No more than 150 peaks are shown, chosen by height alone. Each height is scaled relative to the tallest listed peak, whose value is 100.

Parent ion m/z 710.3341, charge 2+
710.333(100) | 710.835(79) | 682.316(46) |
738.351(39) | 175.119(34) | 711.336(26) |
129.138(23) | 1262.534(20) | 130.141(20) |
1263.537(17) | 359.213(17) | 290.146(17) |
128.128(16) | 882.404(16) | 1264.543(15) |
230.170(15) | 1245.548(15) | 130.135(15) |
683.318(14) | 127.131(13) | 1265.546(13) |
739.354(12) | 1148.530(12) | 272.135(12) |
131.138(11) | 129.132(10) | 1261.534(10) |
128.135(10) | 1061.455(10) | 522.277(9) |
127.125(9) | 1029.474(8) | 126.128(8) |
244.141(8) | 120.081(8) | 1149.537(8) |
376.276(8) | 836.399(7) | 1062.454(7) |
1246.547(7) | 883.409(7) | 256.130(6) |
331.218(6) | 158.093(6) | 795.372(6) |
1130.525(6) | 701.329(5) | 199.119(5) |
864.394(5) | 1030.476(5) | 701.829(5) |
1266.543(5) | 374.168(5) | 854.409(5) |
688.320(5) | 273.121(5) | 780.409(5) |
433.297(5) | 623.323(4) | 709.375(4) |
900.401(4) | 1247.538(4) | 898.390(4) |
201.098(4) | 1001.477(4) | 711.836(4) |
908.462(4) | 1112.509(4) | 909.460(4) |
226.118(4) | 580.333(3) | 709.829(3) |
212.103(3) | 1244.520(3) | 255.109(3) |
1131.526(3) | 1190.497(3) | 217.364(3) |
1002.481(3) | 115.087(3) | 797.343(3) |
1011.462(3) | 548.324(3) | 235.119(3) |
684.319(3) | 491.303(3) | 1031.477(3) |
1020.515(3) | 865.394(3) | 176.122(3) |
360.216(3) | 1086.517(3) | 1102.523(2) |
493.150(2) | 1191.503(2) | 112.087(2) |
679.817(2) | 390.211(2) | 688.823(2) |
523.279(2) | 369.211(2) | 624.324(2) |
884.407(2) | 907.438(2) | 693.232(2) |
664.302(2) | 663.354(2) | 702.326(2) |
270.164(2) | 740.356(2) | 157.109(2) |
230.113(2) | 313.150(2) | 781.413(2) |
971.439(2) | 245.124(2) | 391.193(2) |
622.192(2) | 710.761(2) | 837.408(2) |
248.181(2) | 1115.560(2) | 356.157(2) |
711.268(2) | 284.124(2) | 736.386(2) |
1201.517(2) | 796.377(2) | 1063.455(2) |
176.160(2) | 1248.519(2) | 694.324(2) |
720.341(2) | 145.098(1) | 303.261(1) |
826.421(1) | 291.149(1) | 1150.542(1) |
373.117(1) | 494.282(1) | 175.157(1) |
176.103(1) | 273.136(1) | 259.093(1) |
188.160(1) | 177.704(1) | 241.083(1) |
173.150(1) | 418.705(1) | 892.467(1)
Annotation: 175.12 y1 | 290.15 y2 | 391.19 y3 | 313.15 y5(2+) | 682.32 y6 | 797.34 y7 | 898.39 y8 | 1061.46 y9 | 359.21 b1 | 522.28 b2 | 623.32 b3 | 738.35 b4 | 795.37 b5 | 882.40 b6 | 1029.47 b7 | 1130.53 b8 | 1245.55 b9 | 157.11 y1-H2O | 158.09 y1-NH3 | 272.14 y2-H2O | 273.12 y2-NH3 | 374.17 y3-NH3 | 664.30 y6-H2O | 720.34 b4-H2O | 864.39 b6-H2O | 1011.46 b7-H2O | 1112.51 b8-H2O | 331.22 a1 | 494.28 a2 | 854.41 a6 | 1001.48 a7 | 1102.52 a8 | 701.33 parent-H2O(2+) | 710.33 parent(2+) | 112.09 R-NH3 immonium | 120.08 F immonium | 230.17 whole tag | 126.13 reporter | 127.13 reporter | 127.13 reporter | 128.13 reporter | 128.14 reporter | 129.13 reporter | 129.14 reporter | 130.14 reporter | 130.14 reporter | 131.14 reporter | 176.12 y1 13C | 273.14 y2-H2O 13C | 291.15 y2 13C | 360.22 b1 13C | 523.28 b2 13C | 624.32 b3 13C | 683.32 y6 13C | 684.32 y6 13C2 | 701.83 parent-H2O(2+) 13C | 702.33 parent-H2O(2+) 13C2 | 710.84 parent(2+) 13C | 711.34 parent(2+) 13C2 | 711.84 parent(2+) 13C3 | 739.35 b4 13C | 740.36 b4 13C2 | 796.38 b5 13C | 865.39 b6-H2O 13C | 883.41 b6 13C | 884.41 b6 13C2 | 1002.48 a7 13C | 1030.48 b7 13C | 1031.48 b7 13C2 | 1062.45 y9 13C | 1063.46 y9 13C2 | 1131.53 b8 13C | 1246.55 b9 13C
Proposed peptide: (tmt)-EYTDGSFTN(deam)R [firm]
Modified residues: a TMT 6/10/11-plex tag on the N-terminus and deamidation on N9
Monoisotopic mass: 1418.6517 Da
Bonds covered: 9 of 9
Species: Mus musculus
Observed mass: 1418.654 Da
Residues whose order the peaks leave open: none

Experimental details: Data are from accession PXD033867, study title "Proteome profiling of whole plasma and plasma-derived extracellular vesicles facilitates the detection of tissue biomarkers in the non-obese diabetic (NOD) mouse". The sample comes from Mus musculus. Sample conditions: strain: NOD; fraction: HiRIEF fraction 02. Digestion protease: trypsin. Acquisition: HCD on Q Exactive HF.